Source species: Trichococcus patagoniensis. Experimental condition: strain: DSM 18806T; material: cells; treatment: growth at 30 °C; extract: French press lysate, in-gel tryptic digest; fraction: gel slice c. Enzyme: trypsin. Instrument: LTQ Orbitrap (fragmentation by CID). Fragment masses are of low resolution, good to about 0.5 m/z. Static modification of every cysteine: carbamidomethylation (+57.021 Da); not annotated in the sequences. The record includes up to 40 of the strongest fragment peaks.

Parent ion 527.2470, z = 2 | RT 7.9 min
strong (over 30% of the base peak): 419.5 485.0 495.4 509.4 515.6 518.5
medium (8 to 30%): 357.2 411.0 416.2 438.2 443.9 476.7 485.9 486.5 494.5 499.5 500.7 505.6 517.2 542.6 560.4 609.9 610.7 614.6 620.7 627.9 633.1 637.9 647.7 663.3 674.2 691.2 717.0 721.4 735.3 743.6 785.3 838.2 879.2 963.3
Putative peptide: TNM[+15.9949]QM[+15.9949]LQR
Confidence: 99%
Not ruled out: none close
Formula: C40H72N14O15S2; Calculated mass: 1052.4743 Da; Mass error: +4.9 ppm; Intensity explained: 29%; Bonds covered: 5 of 7; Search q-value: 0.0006; From protein: Aspartate carbamoyltransferase (pyrB, A0A2T5IL26); Location: 177-184; Taxon: Trichococcus patagoniensis; Order not fixed by the main ion series: Q4-M5, L6-Q7
Fragment assignments: y3 416.2; y6++ 419.5; y7++ 476.7; parent-H2O++ 518.5; y5-NH3 674.2; y5 691.2; y6 838.2; b7 879.2